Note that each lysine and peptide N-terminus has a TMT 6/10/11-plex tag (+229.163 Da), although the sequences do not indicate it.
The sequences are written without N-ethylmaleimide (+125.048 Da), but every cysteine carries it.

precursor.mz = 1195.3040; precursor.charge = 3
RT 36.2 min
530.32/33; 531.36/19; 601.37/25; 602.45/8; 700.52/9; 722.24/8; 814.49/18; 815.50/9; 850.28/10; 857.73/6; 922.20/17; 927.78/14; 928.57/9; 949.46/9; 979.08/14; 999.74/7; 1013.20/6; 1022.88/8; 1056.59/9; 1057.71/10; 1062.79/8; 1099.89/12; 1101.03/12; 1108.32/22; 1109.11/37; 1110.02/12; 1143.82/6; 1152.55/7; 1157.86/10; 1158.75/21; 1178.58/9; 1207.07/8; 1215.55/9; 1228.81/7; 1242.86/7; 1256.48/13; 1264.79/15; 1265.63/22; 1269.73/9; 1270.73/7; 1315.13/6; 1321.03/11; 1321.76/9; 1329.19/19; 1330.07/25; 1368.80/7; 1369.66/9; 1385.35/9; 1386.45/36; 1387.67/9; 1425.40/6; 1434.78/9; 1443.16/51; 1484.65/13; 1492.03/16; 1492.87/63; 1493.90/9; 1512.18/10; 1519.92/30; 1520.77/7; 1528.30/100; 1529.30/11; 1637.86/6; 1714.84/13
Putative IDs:
* N(+0.98)HKEEMSQLTGQNSGDVNVEINVAPGK	70%
* NHKEEMSQ(+0.98)LTGQNSGDVNVEINVAPGK	15%
The site of the modification is ambiguous.
Protein match: Keratin, type I cytoskeletal 9 (KRT9, P35527)
Interpreted peaks, taking the likeliest candidate: 1443.16 b22++ | 530.32 y3 | 601.37 y4 | 1329.19 b20++ | 814.49 y6 | 922.20 b12++ | 1264.79 b19++ | 979.08 b13++ | 1714.84 b11 | 1215.55 b18++ | 1269.73 y10 | 1178.58 y21++ | 815.50 y6 iso1 | 700.52 y5 | 1056.59 y8 | 1022.88 b14++ | 602.45 y4 iso1 | 1270.73 y10 iso1 | 1368.80 y11 | 1228.81 b6

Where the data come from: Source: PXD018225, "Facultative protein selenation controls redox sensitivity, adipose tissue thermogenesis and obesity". Origin (species): Mus musculus. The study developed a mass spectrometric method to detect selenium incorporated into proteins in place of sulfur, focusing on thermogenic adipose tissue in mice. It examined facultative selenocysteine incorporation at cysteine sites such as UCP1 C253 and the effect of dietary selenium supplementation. The proteins had been digested by trypsin. Instrument = LTQ Orbitrap Velos; fragmentation = CID. The fragment scans are low resolution (about ±0.5 m/z).